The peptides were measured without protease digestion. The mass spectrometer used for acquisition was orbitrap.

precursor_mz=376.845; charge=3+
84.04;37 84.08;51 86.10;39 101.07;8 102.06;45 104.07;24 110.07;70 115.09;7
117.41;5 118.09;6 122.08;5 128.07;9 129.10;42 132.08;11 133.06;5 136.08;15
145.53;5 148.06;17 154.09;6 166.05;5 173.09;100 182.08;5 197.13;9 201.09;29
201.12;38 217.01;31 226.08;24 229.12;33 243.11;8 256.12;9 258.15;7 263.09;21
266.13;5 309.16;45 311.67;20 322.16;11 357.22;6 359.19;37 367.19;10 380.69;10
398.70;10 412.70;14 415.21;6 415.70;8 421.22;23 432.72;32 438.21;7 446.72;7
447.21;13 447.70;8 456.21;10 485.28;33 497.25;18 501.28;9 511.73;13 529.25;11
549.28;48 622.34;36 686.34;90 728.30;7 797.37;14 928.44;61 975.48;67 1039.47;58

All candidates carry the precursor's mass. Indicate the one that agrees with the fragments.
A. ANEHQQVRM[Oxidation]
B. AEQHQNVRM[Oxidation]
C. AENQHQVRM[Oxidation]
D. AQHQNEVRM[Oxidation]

C, AENQHQVRM[Oxidation].

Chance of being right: 99%
Fragment assignments: y1 (166.05), y2 (322.16), y3 (421.22), y4 (549.28), y5 (686.34), y7 (928.44), y8++ (529.25), b2 (201.09), y3-CH4SO (357.22), y4-CH4SO (485.28), y5-CH4SO (622.34), y6-NH3 (797.37), y7-NH3++ (456.21), y8-H2O (1039.47), y8-CH4SO++ (497.25), a2 (173.09), Imm-E-H2O (84.04), Imm-Q (101.07), Imm-E (102.06), Imm-H (110.07)